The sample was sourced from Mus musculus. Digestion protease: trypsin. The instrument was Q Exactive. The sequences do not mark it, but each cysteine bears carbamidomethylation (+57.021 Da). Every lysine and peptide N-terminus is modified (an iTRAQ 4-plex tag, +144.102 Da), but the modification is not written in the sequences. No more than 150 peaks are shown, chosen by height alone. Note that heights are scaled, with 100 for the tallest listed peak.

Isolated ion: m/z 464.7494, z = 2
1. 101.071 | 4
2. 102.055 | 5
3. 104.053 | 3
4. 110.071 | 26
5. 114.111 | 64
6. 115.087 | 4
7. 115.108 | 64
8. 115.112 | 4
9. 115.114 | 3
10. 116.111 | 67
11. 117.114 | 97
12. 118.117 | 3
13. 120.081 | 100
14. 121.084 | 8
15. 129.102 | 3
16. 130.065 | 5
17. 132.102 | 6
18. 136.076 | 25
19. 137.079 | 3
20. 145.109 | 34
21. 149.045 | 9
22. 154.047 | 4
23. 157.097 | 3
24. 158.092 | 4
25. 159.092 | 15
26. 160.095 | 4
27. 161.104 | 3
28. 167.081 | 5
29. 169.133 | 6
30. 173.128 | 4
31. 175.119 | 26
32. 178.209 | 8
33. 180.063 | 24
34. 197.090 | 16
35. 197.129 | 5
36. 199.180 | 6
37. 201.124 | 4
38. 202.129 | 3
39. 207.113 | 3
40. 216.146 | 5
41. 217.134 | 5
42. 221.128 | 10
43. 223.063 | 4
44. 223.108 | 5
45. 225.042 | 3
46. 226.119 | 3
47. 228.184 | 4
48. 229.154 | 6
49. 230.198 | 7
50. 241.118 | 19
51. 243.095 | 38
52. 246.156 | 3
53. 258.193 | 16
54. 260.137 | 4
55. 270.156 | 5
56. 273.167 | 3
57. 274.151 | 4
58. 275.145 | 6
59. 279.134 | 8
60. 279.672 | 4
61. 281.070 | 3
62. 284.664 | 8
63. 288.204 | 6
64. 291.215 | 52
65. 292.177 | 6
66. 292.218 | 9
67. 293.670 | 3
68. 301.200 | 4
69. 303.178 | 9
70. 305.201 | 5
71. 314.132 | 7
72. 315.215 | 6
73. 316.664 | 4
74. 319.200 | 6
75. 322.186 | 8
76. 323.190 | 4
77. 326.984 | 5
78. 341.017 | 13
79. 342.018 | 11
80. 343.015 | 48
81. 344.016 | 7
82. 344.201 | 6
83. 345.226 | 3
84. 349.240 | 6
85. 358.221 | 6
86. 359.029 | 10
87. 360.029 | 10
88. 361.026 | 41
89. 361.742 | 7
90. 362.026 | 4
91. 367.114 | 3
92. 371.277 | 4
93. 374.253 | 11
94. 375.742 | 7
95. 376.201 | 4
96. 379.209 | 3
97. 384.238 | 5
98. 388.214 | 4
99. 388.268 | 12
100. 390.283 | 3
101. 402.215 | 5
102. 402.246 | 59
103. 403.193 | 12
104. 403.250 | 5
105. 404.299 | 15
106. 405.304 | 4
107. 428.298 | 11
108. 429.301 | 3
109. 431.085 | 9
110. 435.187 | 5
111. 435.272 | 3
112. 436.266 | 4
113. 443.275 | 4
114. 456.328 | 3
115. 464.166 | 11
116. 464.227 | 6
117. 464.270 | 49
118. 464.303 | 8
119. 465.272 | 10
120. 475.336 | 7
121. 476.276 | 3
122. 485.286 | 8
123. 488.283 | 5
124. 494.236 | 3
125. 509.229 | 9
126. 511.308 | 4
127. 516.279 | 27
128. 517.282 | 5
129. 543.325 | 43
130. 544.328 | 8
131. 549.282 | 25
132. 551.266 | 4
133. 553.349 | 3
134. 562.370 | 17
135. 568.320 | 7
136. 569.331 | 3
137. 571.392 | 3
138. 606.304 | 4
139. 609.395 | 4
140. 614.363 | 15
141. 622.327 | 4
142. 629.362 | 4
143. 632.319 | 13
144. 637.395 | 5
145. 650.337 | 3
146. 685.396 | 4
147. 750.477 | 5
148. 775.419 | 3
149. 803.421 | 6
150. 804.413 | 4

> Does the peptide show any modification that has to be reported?
Yes. To report: oxidation on M4.

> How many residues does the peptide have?
Residue count: 7.

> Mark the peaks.
132.10 → y(1) +L
303.18 → b(2) +GT
402.25 → b(3) +V
549.28 → b(4) +M(ox)
650.34 → b(5) +T
384.24 → b(3)-H2O
485.29 → b(4)-CH4SO
632.32 → b(5)-H2O
374.25 → a(3)
104.05 → imm(M)
120.08 → imm(F)
145.11 → intact tag
114.11 → reporter
115.11 → reporter
115.11 → reporter
115.11 → reporter
116.11 → reporter
117.11 → reporter
118.12 → reporter M+1
121.08 → imm(F) M+1
403.25 → b(3) M+1

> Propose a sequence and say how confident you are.
GTVM(ox)TFL
How sure: good
Other candidates: none